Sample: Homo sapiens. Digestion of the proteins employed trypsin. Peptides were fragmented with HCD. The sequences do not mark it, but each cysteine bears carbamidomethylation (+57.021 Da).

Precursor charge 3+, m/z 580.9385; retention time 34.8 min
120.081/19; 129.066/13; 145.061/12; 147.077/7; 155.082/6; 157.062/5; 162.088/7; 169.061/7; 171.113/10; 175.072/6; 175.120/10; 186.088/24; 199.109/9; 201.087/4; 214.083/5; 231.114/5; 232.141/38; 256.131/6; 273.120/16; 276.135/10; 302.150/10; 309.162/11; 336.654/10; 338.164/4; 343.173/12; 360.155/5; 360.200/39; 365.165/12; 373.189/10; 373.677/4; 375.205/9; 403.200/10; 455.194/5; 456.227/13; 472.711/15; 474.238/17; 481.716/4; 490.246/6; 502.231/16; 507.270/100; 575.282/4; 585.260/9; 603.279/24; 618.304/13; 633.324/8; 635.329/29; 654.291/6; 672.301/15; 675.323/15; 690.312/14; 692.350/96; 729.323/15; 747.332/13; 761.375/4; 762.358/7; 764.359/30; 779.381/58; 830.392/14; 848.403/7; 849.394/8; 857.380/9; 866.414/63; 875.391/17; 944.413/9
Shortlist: {"TPGFAESGQSSGQFQGR": "near certain"}
Theoretical neutral mass: 1739.7863 Da; Matched intensity: 84%; Protein match: Aryl hydrocarbon receptor nuclear translocator 2 (ARNT2, Q9HBZ2); Protein positions: 636-652; Protein's organism: Homo sapiens; Neutral mass: 1739.794 Da; Order not shown by the fragments: T1-P2
Annotation: 120.08 -> immonium F | 145.06 -> int SG | 147.08 -> int SS-CO | 155.08 -> int PG | 157.06 -> int SS-H2O | 171.11 -> a(2) | 175.07 -> int SS | 175.12 -> y(1) | 186.09 -> int GQ | 199.11 -> b(2) | 201.09 -> int AE | 232.14 -> y(2) | 256.13 -> b(3) | 273.12 -> int SGQ | 276.14 -> int QF | 302.15 -> int PGF | 338.16 -> y(6)-NH3++ | 343.17 -> y(3)-NH3 | 360.16 -> int SGQS | 360.20 -> y(3) | 373.19 -> int PGFA | 375.21 -> a(4) | 403.20 -> b(4) | 456.23 -> b(5)-H2O | 474.24 -> b(5) | 490.25 -> y(4)-NH3 | 502.23 -> int PGFAE | 507.27 -> y(4) | 575.28 -> a(6) | 603.28 -> b(6) | 618.30 -> y(5)-NH3 | 635.33 -> y(5) | 672.30 -> b(7)-H2O | 675.32 -> y(6)-NH3 | 690.31 -> b(7) | 692.35 -> y(6) | 729.32 -> b(8)-H2O | 747.33 -> b(8) | 761.38 -> y(7)-H2O | 762.36 -> y(7)-NH3 | 779.38 -> y(7) | 848.40 -> y(8)-H2O | 849.39 -> y(8)-NH3 | 857.38 -> b(9)-H2O | 866.41 -> y(8) | 875.39 -> b(9) | 944.41 -> b(10)-H2O